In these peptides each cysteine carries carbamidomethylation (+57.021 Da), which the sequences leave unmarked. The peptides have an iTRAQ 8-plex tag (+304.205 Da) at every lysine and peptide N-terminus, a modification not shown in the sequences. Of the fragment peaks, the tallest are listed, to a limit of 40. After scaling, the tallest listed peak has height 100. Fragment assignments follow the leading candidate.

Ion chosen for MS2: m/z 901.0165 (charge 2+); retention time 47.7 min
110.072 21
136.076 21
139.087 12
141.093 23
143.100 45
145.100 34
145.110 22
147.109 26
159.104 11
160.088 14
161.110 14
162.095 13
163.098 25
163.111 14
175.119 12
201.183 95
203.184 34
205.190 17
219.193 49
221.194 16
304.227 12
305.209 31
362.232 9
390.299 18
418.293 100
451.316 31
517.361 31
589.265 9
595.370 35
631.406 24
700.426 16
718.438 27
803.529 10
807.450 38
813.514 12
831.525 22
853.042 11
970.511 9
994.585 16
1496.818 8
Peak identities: y1 (451.32); y3 (595.37); y5 (807.45); y6 (970.51); b1 (418.29); b2 (517.36); b3 (631.41); b4 (718.44); b5 (831.53); b6 (994.59); b4-H2O (700.43); b5-H2O (813.51); a1 (390.30); a5 (803.53); immonium Y (136.08); whole tag (305.21)
Candidate peptides:
* LVNSLYPDGSK (99%)
PTMs: only the fixed ones
Molecular formula: C67[13C]14H133N19[15N]2O24
Calculated monoisotopic mass: 1800.0243 Da
Intensity explained: 44%
Precursor neutral mass: 1800.018 Da
Order not shown by the fragments: P7-D8, G9-S10

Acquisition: Biological source: Homo sapiens. Sample details: material: uterosacral ligament connective tissue. The proteins underwent trypsin digestion. Recorded on Q Exactive.